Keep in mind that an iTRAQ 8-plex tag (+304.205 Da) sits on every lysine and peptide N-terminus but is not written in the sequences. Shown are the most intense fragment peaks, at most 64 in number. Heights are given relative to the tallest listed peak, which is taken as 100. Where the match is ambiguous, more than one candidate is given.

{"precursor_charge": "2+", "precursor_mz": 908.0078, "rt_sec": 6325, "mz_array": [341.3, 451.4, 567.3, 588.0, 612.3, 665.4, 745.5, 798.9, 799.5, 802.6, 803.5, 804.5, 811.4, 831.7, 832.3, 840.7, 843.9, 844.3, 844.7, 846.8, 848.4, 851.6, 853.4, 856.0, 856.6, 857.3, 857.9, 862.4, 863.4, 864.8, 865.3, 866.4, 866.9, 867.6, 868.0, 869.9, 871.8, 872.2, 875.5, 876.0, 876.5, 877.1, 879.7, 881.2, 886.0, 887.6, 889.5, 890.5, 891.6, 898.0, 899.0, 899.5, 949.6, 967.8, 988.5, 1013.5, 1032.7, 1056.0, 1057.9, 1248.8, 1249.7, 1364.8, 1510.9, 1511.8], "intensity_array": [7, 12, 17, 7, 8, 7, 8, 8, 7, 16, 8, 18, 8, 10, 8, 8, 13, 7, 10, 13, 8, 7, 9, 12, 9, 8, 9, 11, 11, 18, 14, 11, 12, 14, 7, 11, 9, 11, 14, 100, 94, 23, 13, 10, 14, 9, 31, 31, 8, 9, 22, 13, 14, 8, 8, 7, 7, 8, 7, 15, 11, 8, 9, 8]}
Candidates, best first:
  M[Oxidation]DWIFHTIK	0.90
Elemental formula: C71[13C]14H131N19[15N]2O20S
Calculated monoisotopic mass: 1814.0010 Da
Bond coverage: 5 of 8
Protein match: Phosphatidylinositol 4,5-bisphosphate 3-kinase catalytic subunit alpha isoform (Pik3ca, P42337)
Protein's organism: Mus musculus
What each peak is: {"y1": 451.4, "y3": 665.4, "y4": 802.6, "y5": 949.6, "y7": 1248.8, "b2": 567.3, "b5": 1013.5, "b8": 1364.8, "prec-H2O++": 899.0, "y4 iso1": 803.5, "y7 iso1": 1249.7}

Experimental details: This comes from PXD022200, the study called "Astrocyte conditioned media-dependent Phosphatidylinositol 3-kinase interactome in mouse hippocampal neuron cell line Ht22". The specimen is from Mus musculus. Sample conditions: strain: Ht22; material: cells; extract: PI3K p85 immunoprecipitate; mixed channels: astrocyte conditioned media x3, cell-free media x3, blocking-peptide negative control. Proteins were proteolysed with trypsin. Fragment spectra were generated by CID and measured on Orbitrap Fusion. Fragment tolerance: 0.5 m/z.